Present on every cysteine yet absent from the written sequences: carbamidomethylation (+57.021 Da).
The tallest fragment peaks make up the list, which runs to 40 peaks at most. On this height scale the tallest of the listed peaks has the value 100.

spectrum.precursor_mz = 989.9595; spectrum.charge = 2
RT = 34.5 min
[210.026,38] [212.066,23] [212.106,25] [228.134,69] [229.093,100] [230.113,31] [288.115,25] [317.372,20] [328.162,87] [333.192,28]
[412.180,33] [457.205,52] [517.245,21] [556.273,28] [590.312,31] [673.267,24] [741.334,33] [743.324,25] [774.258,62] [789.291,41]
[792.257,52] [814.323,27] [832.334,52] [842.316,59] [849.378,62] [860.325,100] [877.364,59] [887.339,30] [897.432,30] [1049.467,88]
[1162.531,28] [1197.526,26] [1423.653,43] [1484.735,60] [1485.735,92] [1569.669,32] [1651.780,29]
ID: NNVEVFNIAEGEECNLK (prob. 0.90)
Formula: C83H131N23O31S
Theoretical neutral mass: 1977.9102 Da
Mass error: -2.9 ppm
Matched intensity: 30%
Bond coverage: 6 of 16
Observed mass: 1977.904 Da
Stretches of unproven order: F6-I8, A9-E10, G11-K17
Peak annotations: 229.093 = b2, 1049.467 = y9, 328.162 = b3, 849.378 = y7, 457.205 = b4, 1423.653 = y12, 556.273 = b5, 212.066 = b2-NH3, 517.245 = y4-NH3

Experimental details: The protease here was trypsin. Fragment ions were generated by HCD.